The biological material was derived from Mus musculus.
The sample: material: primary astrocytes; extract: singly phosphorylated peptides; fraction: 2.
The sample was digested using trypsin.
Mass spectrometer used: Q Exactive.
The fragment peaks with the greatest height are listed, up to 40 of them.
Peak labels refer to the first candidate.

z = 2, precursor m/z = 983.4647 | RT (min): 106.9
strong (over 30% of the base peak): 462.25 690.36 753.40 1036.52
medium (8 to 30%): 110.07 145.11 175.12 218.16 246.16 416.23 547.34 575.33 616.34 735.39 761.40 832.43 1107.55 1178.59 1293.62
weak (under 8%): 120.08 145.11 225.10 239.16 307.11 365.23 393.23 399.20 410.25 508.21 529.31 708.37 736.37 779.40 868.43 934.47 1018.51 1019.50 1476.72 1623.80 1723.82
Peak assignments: 175.12: y1 +R, 416.23: y4 +GPS, 529.31: y5 +L, 616.34: y6 +S, 753.40: y7 +H, 868.43: y8 +D, 1036.52: y10 +PA, 1107.55: y11 +A, 1178.59: y12 +A, 1293.62: y13 +D, 246.16: b1 +[iTRAQ4plex]-T, 393.23: b2 +F, 399.20: y4-17, 735.39: y7-18, 736.37: y7-17, 1018.51: y10-18, 1019.50: y10-17, 462.25: b3-98, 575.33: b4-98, 690.36: b5-98, 761.40: b6-98, 832.43: b7-98, 218.16: a1, 365.23: a2, 934.47: parent-98(2+), 225.10: internal HS, 508.21: internal PADHS, 110.07: Imm-H, 120.08: Imm-F, 145.11: cleaved tag
Possible peptides: {"[iTRAQ4plex]-TFS[Phospho]LDAAPADHSLGPSR": "confident"}
Mods: an iTRAQ 4-plex tag on the N-terminus and phosphorylation on S3
Formula: C79[13C]3H129N23[15N]O30P
Monoisotopic mass: 1964.9115 Da
Explained intensity: 89%
Bonds covered: 12 of 16
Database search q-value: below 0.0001
From protein: Rhotekin (Rtkn, Q8C6B2)
Residues: 518-534
Organism: Mus musculus
Residues the ladder does not order: S3-L4, P8-A9, G14-S16